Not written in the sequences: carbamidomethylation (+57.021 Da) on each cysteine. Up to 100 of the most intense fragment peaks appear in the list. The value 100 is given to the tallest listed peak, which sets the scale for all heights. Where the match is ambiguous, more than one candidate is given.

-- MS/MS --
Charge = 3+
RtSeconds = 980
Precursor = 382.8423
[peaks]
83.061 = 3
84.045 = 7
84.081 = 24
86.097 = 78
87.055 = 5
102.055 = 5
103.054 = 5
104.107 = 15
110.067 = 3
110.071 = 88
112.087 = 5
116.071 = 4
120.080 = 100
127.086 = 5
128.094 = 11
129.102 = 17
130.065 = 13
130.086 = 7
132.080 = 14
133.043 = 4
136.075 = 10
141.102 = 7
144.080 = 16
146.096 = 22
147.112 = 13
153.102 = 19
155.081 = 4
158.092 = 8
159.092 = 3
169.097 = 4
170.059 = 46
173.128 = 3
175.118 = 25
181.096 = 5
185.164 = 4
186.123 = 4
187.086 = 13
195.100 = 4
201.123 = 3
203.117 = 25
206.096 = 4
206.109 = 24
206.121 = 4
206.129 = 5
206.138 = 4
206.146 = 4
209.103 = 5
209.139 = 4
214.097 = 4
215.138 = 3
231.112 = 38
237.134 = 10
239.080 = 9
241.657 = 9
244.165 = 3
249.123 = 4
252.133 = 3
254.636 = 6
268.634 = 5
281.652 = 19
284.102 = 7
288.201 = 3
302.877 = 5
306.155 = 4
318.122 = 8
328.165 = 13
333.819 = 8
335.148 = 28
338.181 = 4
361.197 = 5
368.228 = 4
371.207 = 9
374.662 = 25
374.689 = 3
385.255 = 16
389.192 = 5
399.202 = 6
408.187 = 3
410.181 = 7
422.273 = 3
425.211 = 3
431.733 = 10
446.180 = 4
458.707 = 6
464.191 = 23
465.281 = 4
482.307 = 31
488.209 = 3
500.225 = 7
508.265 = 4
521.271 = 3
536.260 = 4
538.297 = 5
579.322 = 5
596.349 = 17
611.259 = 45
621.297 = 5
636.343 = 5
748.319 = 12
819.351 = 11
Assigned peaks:
Imm-F: 120.080
Imm-H: 110.071
y4: 611.259
b2: 231.112
y2: 335.148
y5 2+: 374.662
y1: 175.118
a2: 203.117
y3: 464.191
a1: 146.096
b3: 328.165
y5: 748.319
y6: 819.351
a4: 371.207
y1-NH3: 158.092
y2-NH3: 318.122
Imm-E-H2O: 84.045
y6 2+: 410.181
internal-PA-CO: 141.102
b4: 399.202
y7 2+: 458.707
b5 2+: 268.634
internal-AH: 209.103
Imm-E: 102.055
internal-GP-CO: 127.086
Imm-R-NH3: 112.087
a5: 508.265
internal-PA: 169.097
y3-H2O: 446.180
Imm-C(cam): 133.043
internal-GP: 155.081
b5: 536.260
internal-PAH: 306.155
What it could be:
1. [+26.0157]-FGPAHFECR (likely, 65%)
Neutral mass: 1145.505 Da

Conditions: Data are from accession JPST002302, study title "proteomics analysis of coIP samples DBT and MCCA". Source species: Mus musculus. Recorded for this sample: genotype: wild type; treatment: anti-MCCA antibody pull-down. Enzyme: trypsin. The measurements used Q Exactive as the mass spectrometer and HCD for fragmentation.